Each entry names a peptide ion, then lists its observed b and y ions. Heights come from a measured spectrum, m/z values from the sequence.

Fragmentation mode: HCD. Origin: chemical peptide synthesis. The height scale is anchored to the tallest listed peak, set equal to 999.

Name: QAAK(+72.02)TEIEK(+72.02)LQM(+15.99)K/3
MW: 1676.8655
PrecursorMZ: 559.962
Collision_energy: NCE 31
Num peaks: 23
147.113 360 y1
200.103 217 b2
268.149 103 y4++
271.140 214 b3
294.148 438 y2
351.177 67 b6++
422.207 276 y3
432.728 30 y6++
471.256 452 b4
472.240 115 b8++
535.291 498 y4
572.298 299 b9++
572.304 299 b5
604.316 41 y9++
701.346 347 b6
704.374 999 y10++
735.407 411 y5
814.430 187 b7
864.450 319 y6
943.473 123 b8
977.534 93 y7
1106.576 16 y8
1143.589 97 b9

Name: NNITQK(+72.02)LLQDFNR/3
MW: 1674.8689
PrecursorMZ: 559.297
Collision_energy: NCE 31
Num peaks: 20
145.085 36 y2++
175.119 528 y1
229.093 557 b2
276.132 78 y4++
289.162 38 y2
340.162 122 y5++
342.177 189 b3
386.203 192 b6++
436.230 429 y3
442.745 162 b7++
443.225 246 b4
551.257 573 y4
553.304 115 y8++
571.283 51 b5
679.316 761 y5
771.400 536 b6
792.400 999 y6
884.484 141 b7
905.484 209 y7
1105.600 21 y8

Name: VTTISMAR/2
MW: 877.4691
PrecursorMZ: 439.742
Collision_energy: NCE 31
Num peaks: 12
175.119 337 y1
201.123 297 b2
246.156 90 y2
289.160 35 y5++
302.171 36 b3
339.684 8 y6++
377.197 67 y3
464.229 707 y4
577.313 355 y5
678.360 999 y6
704.365 129 b7
779.408 328 y7

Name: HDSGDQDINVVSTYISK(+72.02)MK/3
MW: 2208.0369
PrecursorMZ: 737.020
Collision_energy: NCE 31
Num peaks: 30
127.050 9 b2++
147.113 524 y1
199.077 88 b4++
278.153 23 y2
340.125 31 b3
378.133 32 b7++
397.147 13 b4
434.675 32 b8++
478.269 96 y3
512.174 50 b5
541.231 167 b10++
565.301 211 y4
640.232 45 b6
678.385 140 y5
727.900 17 y12++
755.259 344 b7
841.449 33 y6
849.443 12 y14++
868.343 47 b8
935.467 999 y16++
942.496 134 y7
966.453 10 b17++
982.386 229 b9
1029.529 232 y8
1081.454 105 b10
1128.597 158 y9
1227.665 32 y10
1341.708 3 y11
1368.603 25 b13
1454.792 10 y12

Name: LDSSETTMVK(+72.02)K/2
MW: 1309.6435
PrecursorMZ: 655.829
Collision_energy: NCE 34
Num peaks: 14
147.113 359 y1
229.118 998 b2
316.150 143 b3
347.229 999 y2
403.182 27 b4
446.297 472 y3
577.338 371 y4
582.776 30 b10++
678.385 511 y5
779.433 822 y6
908.476 388 y7
995.508 401 y8
1082.540 758 y9
1197.567 532 y10

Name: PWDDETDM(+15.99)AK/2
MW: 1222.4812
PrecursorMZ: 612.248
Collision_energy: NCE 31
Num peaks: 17
147.113 981 y1
218.150 207 y2
284.139 999 b2
365.185 346 y3
399.166 401 b3
480.212 231 y4
514.193 277 b4
581.260 296 y5
643.236 117 b5
710.303 47 y6
744.284 52 b6
825.329 570 y7
859.310 249 b7
940.356 831 y8
1006.346 27 b8
1077.383 8 b9
1126.436 515 y9

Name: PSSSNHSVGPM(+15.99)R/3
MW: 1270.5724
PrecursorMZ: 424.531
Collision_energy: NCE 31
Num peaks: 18
175.119 474 y1
185.092 163 b2
210.107 60 y3++
238.618 39 y4++
288.152 14 y5++
305.633 455 b6++
349.149 205 b7++
419.207 48 y3
457.219 66 y8++
473.199 153 b5
476.229 656 y4
544.251 197 y10++
575.297 329 y5
587.767 999 y11++
610.258 45 b6
662.329 319 y6
697.290 15 b7
799.388 68 y7

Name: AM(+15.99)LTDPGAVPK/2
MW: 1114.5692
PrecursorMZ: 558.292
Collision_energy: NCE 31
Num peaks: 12
147.113 999 y1
219.080 521 b2
244.166 695 y2
332.164 145 b3
343.234 317 y3
414.271 80 y4
568.345 590 y6
683.372 137 y7
773.350 27 b8
784.420 298 y8
872.418 112 b9
897.504 421 y9

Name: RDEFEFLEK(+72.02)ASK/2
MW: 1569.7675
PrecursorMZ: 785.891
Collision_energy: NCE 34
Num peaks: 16
147.113 454 y1
234.145 531 y2
272.135 55 b2
305.182 327 y3
505.298 247 y4
634.341 120 y5
677.289 262 b5
747.425 63 y6
824.357 294 b6
894.493 56 y7
937.441 327 b7
1023.536 48 y8
1066.484 999 b8
1266.600 276 b9
1337.637 235 b10
1424.669 157 b11